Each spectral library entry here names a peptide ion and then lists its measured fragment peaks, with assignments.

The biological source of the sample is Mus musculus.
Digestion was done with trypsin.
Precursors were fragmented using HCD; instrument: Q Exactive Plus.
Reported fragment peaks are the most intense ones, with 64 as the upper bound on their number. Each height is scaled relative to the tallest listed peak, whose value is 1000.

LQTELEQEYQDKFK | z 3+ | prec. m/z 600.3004
886.523 = 1000
492.291 = 885
129.102 = 713 y1-H2O
231.097 = 710
755.441 = 675
131.118 = 666
828.425 = 561 y6
242.149 = 520 b2
957.474 = 499 y7
136.076 = 498 Y immonium
147.113 = 494 y1
215.139 = 488
243.132 = 448
956.513 = 426
1085.526 = 365 y8
225.123 = 364 b2-NH3
294.181 = 353 y2
1214.562 = 337 y9
203.102 = 319
127.087 = 309
258.108 = 307
422.276 = 304 y3
130.086 = 298 y1-NH3
175.119 = 291
155.081 = 284
1068.505 = 282 y8-NH3
665.365 = 278 y5
779.374 = 277 y12 2+
234.145 = 257
537.301 = 238 y4
690.402 = 236
240.098 = 223
208.096 = 214
534.754 = 206 y8-NH3 2+
664.335 = 195 y10 2+
201.123 = 191
702.415 = 191
344.181 = 187 int. TEL
842.481 = 179
197.128 = 177
228.134 = 174
173.129 = 173
724.327 = 170
1327.645 = 168 y10
835.393 = 166 y13-NH3 2+ iso1
545.309 = 165
982.427 = 164
356.193 = 161
443.765 = 151
939.470 = 150
200.140 = 147
199.181 = 147
834.897 = 145 y13-NH3 2+
240.134 = 142
212.103 = 138
648.338 = 138 y5-NH3
248.160 = 136
347.230 = 136
378.224 = 134
185.092 = 134
981.432 = 132
1197.558 = 132
159.076 = 131
324.119 = 131
Match confidence: 0.99

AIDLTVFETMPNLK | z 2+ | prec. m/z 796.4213
120.081 = 1000 F immonium
471.292 = 818 y4
537.316 = 764
136.076 = 695
707.429 = 512
706.437 = 465
300.156 = 433 b3
175.119 = 392
129.103 = 371 y1-H2O
157.133 = 363 a2
979.490 = 349 y8
820.505 = 325
1181.704 = 315
130.086 = 312 y1-NH3
147.113 = 298 y1
201.123 = 296
143.118 = 244
229.118 = 231
1034.629 = 228
312.154 = 221
183.149 = 220
185.092 = 214
197.129 = 211
173.128 = 209
215.139 = 202
171.112 = 193
228.135 = 189
110.071 = 181
242.113 = 127
1179.598 = 119 y10
212.104 = 115
159.092 = 115
290.146 = 114
933.577 = 112
1078.552 = 110 y9
345.215 = 108
260.197 = 107 y2
227.175 = 106
200.139 = 105
199.181 = 103
496.276 = 99 b5-H2O
325.188 = 95 int. PNL
183.113 = 94
703.378 = 93 y6
1110.644 = 91
203.103 = 91
602.329 = 88 y5
244.165 = 88
520.289 = 87
815.474 = 86
980.477 = 85
244.091 = 84
660.375 = 83
773.460 = 83
383.191 = 82
249.124 = 81
213.159 = 80
242.148 = 80
226.117 = 80
1082.452 = 79
258.146 = 77
187.108 = 74
203.120 = 74
185.128 = 72 b2
Match confidence: 0.99

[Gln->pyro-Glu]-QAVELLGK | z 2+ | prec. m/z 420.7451
86.097 = 1000 L/I immonium
72.081 = 915 V immonium
204.134 = 475 y2
70.066 = 438
110.071 = 384
120.081 = 302
129.102 = 287 y1-H2O
84.081 = 251 K-NH3 immonium
317.218 = 223 y3
136.075 = 204
559.344 = 197 y5
430.301 = 178 y4
175.119 = 169
147.112 = 161 y1
102.055 = 160 E immonium
97.065 = 143
229.118 = 142 int. VE
282.145 = 129 b3
254.149 = 125 a3
274.129 = 123
203.104 = 117
84.045 = 112 a1
411.185 = 110 b4
130.086 = 94 y1-NH3
101.060 = 89
186.123 = 88 y2-H2O
115.075 = 86
199.180 = 85 int. LL-CO
155.081 = 82 a2
169.086 = 76
159.091 = 74
109.065 = 69
541.333 = 69 y5-H2O
143.118 = 66
201.123 = 66 int. VE-CO
170.060 = 61
614.395 = 61
97.730 = 59
243.132 = 56 int. EL
251.151 = 56
183.076 = 54 b2
197.128 = 52
113.060 = 51
414.211 = 49
69.070 = 48
123.080 = 46
223.155 = 46
185.164 = 45
702.377 = 45
228.134 = 44
74.061 = 43
249.159 = 43
310.175 = 42
227.175 = 41 int. LL
527.296 = 41
101.071 = 40 Q immonium
215.138 = 39 int. EL-CO
187.107 = 38 y2-NH3
125.060 = 38
104.053 = 37
111.044 = 35
173.128 = 34
342.201 = 31 int. VEL
149.023 = 31
Match confidence: 0.99